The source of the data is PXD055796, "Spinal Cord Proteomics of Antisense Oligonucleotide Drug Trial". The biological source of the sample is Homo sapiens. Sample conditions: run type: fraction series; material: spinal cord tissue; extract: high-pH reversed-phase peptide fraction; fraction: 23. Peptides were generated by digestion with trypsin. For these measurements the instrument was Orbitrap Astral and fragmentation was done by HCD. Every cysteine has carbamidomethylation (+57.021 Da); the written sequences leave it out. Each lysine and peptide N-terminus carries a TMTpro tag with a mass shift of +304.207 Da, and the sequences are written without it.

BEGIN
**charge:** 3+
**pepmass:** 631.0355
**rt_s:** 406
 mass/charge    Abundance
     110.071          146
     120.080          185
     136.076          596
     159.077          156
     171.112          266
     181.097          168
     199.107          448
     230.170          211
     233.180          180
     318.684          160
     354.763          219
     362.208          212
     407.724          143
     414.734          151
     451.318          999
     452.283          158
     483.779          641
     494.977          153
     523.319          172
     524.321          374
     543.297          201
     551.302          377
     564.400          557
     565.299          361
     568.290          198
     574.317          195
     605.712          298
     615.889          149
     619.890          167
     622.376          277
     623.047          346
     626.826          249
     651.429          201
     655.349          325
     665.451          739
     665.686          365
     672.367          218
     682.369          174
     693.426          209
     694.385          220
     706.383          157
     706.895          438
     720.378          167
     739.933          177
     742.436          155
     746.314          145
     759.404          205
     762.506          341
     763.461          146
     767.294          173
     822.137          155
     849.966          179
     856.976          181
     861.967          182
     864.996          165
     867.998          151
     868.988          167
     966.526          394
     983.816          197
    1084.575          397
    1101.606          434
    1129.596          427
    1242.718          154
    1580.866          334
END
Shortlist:
#1 RFDVSGYPTLK (50%)
#2 RFDVSGYPTIK (50%)
Observed mass: 1890.085 Da
Interpreted peaks, taking the likeliest candidate:
* 120.080 = imm F
* 136.076 = imm Y
* 362.208 = b3^2
* 451.318 = y1
* 483.779 = b6^2
* 564.400 = y2
* 565.299 = b7^2
* 655.349 = b9-H2O^2
* 665.451 = y3
* 706.383 = b3-NH3
* 706.895 = y10-H2O^2
* 762.506 = y4
* 966.526 = b6
* 1101.606 = a7
* 1129.596 = b7